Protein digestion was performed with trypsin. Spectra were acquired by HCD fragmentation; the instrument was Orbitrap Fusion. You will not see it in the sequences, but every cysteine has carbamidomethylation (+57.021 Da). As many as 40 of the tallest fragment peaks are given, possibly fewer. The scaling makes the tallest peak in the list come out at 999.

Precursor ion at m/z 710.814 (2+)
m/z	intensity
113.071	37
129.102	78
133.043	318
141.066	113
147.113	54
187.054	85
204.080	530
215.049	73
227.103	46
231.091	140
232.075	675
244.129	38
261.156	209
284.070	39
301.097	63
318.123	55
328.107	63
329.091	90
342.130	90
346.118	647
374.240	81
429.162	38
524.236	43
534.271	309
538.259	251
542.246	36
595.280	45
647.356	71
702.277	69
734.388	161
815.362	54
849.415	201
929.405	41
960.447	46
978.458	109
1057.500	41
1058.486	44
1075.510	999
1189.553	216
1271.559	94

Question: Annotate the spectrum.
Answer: {"147.113": "y(1) +K", "261.156": "y(2) +N", "374.240": "y(3) +I", "534.271": "y(4) +C", "647.356": "y(5) +I", "734.388": "y(6) +S", "849.415": "y(7) +D", "978.458": "y(8) +E", "1075.510": "y(9) +P", "538.259": "y(9)^2", "1189.553": "y(10) +N", "595.280": "y(10)^2", "232.075": "b(2) +CA", "346.118": "b(3) +N", "129.102": "y(1)-H2O", "244.129": "y(2)-NH3", "960.447": "y(8)-H2O", "1057.500": "y(9)-H2O", "1058.486": "y(9)-NH3", "328.107": "b(3)-H2O", "329.091": "b(3)-NH3", "133.043": "a(1)", "204.080": "a(2)", "318.123": "a(3)", "227.103": "internal PE", "342.130": "internal PED", "429.162": "internal PEDS", "542.246": "internal PEDSI", "702.277": "internal PEDSIC"}

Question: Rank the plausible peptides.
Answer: CANPEDSICINK
Posterior probability: 99%

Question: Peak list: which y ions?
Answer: y1, y2, y3, y4, y5, y6, y7, y8, y9 and y10.

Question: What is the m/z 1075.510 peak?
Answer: The ion at m/z 1075.510 is y(9), corresponding to the last 9 residues (PEDSICINK), charge 1+.